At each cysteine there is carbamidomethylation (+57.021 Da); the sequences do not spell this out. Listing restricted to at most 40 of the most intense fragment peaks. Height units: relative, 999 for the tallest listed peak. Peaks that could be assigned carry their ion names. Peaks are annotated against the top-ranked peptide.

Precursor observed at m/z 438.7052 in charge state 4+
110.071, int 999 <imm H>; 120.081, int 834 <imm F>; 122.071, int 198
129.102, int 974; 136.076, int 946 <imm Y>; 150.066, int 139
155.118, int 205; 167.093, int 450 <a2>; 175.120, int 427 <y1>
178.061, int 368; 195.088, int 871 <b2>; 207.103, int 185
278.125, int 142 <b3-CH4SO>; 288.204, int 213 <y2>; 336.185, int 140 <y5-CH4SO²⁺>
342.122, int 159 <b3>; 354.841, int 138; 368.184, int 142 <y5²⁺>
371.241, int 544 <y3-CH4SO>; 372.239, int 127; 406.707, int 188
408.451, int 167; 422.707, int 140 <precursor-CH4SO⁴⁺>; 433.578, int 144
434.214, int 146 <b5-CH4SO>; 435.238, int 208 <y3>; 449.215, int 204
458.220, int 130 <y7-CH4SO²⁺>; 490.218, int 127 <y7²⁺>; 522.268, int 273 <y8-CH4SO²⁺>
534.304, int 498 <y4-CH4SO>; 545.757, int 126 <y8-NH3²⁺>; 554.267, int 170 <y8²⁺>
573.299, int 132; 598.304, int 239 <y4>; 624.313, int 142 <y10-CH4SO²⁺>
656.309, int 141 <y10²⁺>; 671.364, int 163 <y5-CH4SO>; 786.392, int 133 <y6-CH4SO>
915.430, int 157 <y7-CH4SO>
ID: GHM[Oxidation]VGFKEDHYM[Oxidation]LR [99%]
Formula: C76H114N22O22S2
Precursor mass error: -0.1 ppm
Intensity explained: 73%
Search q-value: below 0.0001
Measured neutral mass: 1750.792 Da
Order not shown by the fragments: G1-H2, G5-F6, E8-D9

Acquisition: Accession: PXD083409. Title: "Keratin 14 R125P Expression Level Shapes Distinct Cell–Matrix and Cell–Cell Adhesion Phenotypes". Source organism: Homo sapiens. The sample: material: integrin adhesion complexes from keratinocytes; time: 72 h culture; extract: DTBP-crosslinked integrin adhesion complex isolation, in-gel trypsin digestion. Protease for the digest: trypsin. Which instrument? Q Exactive HF.